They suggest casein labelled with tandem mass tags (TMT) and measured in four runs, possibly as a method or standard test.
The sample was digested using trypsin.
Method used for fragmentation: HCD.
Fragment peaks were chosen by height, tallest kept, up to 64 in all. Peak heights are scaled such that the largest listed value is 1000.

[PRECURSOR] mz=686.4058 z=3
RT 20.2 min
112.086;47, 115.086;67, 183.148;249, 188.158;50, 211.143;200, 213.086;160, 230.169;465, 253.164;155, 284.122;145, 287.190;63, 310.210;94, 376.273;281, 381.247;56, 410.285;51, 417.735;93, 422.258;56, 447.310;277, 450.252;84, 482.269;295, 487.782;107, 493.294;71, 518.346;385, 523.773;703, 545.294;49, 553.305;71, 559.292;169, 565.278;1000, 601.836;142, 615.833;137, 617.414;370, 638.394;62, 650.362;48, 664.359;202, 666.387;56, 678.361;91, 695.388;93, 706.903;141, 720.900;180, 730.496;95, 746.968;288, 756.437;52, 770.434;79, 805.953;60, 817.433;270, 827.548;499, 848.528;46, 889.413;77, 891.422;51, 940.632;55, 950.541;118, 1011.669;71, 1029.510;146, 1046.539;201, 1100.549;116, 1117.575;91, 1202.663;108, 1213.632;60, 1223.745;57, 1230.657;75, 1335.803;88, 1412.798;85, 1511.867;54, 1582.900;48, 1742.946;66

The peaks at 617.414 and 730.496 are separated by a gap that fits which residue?
The two peaks differ by 113.082; this matches leucine or isoleucine (L/I), residue mass 113.084.

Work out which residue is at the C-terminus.
The residue is lysine (K).

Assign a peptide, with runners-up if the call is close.
(+229.16)-GYDLRPDAIPIVAAK(+229.16) [99%]

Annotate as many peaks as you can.
  112.086 immonium R-17
  183.148 internal IP-28
  211.143 internal IP
  213.086 internal PD
  230.169 tag ion
  284.122 internal PDA
  287.190 b_1
  310.210 internal PIV
  376.273 y_1
  381.247 internal PIVA
  417.735 b_5^2+
  422.258 a_2
  447.310 y_2
  450.252 b_2
  482.269 internal DLRP
  518.346 y_3
  523.773 b_7^2+
  559.292 b_8^2+
  565.278 b_3
  615.833 b_9^2+
  617.414 y_4
  650.362 a_4
  664.359 b_10^2+
  678.361 b_4
  720.900 b_11^2+
  730.496 y_5
  746.968 y_12^2+
  770.434 b_12^2+
  805.953 b_13^2+
  817.433 b_5-17
  827.548 y_6
  940.632 y_7
  1011.669 y_8
  1029.510 b_7-17
  1046.539 b_7
  1100.549 b_8-17
  1117.575 b_8
  1202.663 a_9
  1213.632 b_9-17
  1223.745 y_10
  1230.657 b_9

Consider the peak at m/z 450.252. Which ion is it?
m/z: 450.252 | Ion: b_2 | Description: the first 2 residues (GY), charge 1+

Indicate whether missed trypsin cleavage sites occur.
Count: 0.

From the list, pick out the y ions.
y1, y2, y3, y4, y5, y6, y7, y8, y10 and y12.